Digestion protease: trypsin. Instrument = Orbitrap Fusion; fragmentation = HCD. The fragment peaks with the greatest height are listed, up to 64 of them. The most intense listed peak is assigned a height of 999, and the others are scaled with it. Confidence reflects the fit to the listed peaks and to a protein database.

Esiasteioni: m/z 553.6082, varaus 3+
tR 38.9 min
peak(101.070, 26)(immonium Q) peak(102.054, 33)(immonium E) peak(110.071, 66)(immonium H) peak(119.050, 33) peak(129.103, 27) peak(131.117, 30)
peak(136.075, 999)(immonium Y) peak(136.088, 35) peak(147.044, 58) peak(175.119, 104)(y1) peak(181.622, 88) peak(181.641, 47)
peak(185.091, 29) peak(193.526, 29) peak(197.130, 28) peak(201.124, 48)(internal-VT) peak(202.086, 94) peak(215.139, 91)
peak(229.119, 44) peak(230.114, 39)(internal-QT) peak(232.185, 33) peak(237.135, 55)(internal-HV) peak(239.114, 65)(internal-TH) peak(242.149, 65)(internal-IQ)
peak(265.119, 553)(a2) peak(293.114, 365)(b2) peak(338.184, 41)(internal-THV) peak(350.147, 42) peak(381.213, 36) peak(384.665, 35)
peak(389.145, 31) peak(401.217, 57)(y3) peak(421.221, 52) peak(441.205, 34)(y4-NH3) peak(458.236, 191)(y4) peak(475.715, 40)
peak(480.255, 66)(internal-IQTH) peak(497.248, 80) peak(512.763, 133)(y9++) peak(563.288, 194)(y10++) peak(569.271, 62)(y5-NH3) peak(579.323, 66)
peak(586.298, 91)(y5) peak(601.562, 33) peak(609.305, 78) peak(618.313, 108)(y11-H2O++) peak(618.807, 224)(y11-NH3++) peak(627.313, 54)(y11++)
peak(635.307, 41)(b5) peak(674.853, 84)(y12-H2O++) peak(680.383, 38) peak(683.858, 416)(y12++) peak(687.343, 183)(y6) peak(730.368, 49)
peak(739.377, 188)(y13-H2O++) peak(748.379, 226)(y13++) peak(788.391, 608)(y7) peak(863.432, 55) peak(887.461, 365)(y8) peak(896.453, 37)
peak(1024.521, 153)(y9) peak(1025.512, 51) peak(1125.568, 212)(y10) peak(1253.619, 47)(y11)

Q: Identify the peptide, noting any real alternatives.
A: YEIQTHVTTQGPER
Est. probability: 0.99

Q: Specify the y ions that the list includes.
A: y1, y3, y4, y5, y6, y7, y8, y9, y10, y11, y12 and y13.